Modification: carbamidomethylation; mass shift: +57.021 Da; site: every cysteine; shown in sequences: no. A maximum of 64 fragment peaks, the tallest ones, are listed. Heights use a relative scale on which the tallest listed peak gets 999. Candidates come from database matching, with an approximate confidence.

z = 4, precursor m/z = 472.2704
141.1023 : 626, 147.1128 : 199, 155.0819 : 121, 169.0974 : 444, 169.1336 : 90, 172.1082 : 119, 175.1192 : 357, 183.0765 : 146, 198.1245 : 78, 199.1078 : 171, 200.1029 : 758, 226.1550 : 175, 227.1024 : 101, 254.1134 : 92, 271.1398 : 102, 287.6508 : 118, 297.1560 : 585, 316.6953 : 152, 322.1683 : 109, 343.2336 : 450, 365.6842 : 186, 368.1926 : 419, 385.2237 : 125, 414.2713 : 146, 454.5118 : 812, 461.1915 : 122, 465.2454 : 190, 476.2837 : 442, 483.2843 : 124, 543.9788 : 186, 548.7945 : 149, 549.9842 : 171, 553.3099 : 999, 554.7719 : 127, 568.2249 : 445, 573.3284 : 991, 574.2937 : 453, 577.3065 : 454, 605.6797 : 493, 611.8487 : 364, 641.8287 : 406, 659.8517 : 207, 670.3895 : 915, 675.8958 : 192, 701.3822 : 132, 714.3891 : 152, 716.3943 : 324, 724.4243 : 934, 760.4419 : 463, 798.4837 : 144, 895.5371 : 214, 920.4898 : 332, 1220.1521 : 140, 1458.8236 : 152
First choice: APAQAPKGAQAPKGAQAPVK
Confidence in the match: high
Elemental formula: C83H140N26O24; Error: -0.5 ppm; Intensity explained: 63%; Protein: Large ribosomal subunit protein eL29 (Rpl29, P47915); Residues: 139-158; Organism: Mus musculus; Measured neutral mass: 1885.052 Da
Peak labels: a2 (141.1023) | y1 (147.1128) | b2 (169.0974) | int(AQ-CO) (172.1082) | int(AQ) (200.1029) | int(PK) (226.1550) | int(AQA) (271.1398) | int(PAQ) (297.1560) | y3 (343.2336) | b4 (368.1926) | y4 (414.2713) | y19^4+ (454.5118) | int(PAQAP) (465.2454) | y15^3+ (483.2843) | int(PKGAQA) (553.3099) | y18^3+ (573.3284) | y19^3+ (605.6797) | y13^2+ (611.8487) | y7 (670.3895) | y14^2+ (675.8958) | y15^2+ (724.4243) | y8 (798.4837) | y9 (895.5371) | b10 (920.4898)

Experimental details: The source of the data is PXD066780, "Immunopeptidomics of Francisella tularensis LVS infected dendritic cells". The analysis was done without digesting the sample with a protease. The instrument was Q Exactive.